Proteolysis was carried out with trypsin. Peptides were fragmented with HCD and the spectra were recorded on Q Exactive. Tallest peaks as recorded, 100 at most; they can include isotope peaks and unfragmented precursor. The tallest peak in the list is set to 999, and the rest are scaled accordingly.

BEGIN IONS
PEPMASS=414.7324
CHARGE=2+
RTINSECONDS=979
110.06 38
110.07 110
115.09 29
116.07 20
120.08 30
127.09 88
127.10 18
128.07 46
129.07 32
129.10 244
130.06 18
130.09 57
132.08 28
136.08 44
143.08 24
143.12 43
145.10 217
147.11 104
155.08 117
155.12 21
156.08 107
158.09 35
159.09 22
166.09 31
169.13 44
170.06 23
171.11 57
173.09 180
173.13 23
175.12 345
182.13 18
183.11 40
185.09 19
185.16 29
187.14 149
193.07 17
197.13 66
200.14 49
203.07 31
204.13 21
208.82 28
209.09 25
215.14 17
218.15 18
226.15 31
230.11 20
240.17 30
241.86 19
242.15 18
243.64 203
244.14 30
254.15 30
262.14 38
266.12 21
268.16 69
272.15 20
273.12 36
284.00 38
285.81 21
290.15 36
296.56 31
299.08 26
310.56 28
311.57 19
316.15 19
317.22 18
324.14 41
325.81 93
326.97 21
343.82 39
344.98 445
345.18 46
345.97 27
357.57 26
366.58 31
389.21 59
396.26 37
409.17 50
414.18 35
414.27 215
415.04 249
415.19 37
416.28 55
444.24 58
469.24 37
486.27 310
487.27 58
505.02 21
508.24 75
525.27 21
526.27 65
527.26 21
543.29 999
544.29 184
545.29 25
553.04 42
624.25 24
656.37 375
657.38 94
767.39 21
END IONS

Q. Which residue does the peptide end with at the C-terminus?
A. Arginine, symbol R.

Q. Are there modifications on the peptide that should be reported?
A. No reportable modification.

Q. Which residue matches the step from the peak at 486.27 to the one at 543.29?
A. The residue matching the gap of 57.02 is glycine (G), residue mass 57.02.

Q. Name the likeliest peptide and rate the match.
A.
1. ATIGPVDR | near certain

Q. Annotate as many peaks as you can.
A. y(1) 175.12 | y(2) 290.15 | y(3) 389.21 | y(4) 486.27 | y(4)++ 243.64 | y(5) 543.29 | y(6) 656.37 | b(2) 173.09 | y(1)-NH3 158.09 | y(2)-NH3 273.12 | y(4)-NH3 469.24 | y(5)-H2O 525.27 | y(5)-NH3 526.27 | b(2)-H2O 155.08 | b(3)-H2O 268.16 | a(2) 145.10 | internal IG-CO 143.12 | internal PV-CO 169.13 | internal IG 171.11 | internal TI-CO 187.14 | internal PV 197.13 | internal TI 215.14 | internal GPV 254.15 | y(4) 13C 487.27 | y(5) 13C 544.29 | y(5) 13C2 545.29 | y(6) 13C 657.38

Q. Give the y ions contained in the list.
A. y1, y2, y3, y4, y5 and y6.

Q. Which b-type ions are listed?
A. b2.

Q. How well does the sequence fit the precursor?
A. Error in ppm: +0.2 (calculated m/z 414.7323).

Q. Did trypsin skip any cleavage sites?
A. No missed cleavages.